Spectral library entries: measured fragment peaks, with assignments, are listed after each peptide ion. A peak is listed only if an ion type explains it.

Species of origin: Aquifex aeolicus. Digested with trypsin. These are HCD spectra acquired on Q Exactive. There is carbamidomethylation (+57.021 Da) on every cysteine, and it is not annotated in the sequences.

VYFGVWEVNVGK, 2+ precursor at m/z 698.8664
BEGIN PEAKS
m/z: 159.091; intensity: 12; label: imm. W,
m/z: 186.123; intensity: 5; label: y2-H2O,
m/z: 204.134; intensity: 18; label: y2,
m/z: 205.097; intensity: 11; label: int. FG,
m/z: 235.144; intensity: 100; label: a2,
m/z: 263.139; intensity: 58; label: b2,
m/z: 283.143; intensity: 11; label: int. YF-CO,
m/z: 298.117; intensity: 20; label: int. WE-H2O,
m/z: 304.165; intensity: 13; label: int. FGV,
m/z: 311.138; intensity: 8; label: int. YF,
m/z: 316.129; intensity: 9; label: int. WE,
m/z: 368.159; intensity: 10; label: int. YFG,
m/z: 415.198; intensity: 8; label: int. VWE,
m/z: 417.246; intensity: 25; label: y4,
m/z: 439.235; intensity: 8; label: a4,
m/z: 467.227; intensity: 15; label: b4,
m/z: 472.217; intensity: 6; label: int. GVWE,
m/z: 490.246; intensity: 5; label: int. FGVW,
m/z: 516.314; intensity: 26; label: y5,
m/z: 529.242; intensity: 7; label: int. WEVN,
m/z: 645.356; intensity: 26; label: y6,
m/z: 690.347; intensity: 7; label: precursor-NH3^2,
m/z: 831.436; intensity: 71; label: y7,
m/z: 930.506; intensity: 14; label: y8,
m/z: 970.499; intensity: 28; label: y9-NH3,
m/z: 987.525; intensity: 44; label: y9,
m/z: 1117.568; intensity: 5; label: y10-NH3,
m/z: 1134.594; intensity: 45; label: y10,
m/z: 1297.653; intensity: 6; label: y11
END PEAKS
Est. probability: 99%